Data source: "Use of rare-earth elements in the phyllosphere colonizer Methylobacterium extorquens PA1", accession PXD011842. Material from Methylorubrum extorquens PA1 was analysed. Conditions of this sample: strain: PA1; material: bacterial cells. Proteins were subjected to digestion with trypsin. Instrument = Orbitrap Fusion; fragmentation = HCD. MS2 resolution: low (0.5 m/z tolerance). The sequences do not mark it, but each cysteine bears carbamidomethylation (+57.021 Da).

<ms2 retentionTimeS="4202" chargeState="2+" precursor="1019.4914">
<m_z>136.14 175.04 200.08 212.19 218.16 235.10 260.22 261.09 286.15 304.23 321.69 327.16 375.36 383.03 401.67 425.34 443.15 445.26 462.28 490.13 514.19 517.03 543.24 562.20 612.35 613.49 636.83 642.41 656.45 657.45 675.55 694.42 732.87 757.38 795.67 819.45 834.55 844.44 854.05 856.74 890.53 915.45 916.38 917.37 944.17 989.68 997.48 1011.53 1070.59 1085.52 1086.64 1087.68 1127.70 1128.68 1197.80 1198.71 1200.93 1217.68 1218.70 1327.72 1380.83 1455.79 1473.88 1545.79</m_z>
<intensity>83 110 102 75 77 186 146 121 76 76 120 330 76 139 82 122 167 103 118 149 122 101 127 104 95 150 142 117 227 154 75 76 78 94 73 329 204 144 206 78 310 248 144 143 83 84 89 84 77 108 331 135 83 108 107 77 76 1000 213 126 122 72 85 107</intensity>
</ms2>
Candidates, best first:
* YAMQACDIGLASTPALAER (prob. 50%)
* YAMQACDIGLASTPAIAER (prob. 50%)
The I/L forms fit the peaks equally well.
Observed mass: 2036.968 Da
Peaks accounted for for the leading candidate:
y1+: 175.04
b2-NH3+: 218.16
b2+: 235.10
y2-H2O+: 286.15
y2+: 304.23
y3+: 375.36
y11++: 543.24
y6+: 656.45
y7+: 757.38
y8+: 844.44
y9+: 915.45
y9+ isotope: 916.38
y11+: 1085.52
y14-H2O+: 1455.79
y14+: 1473.88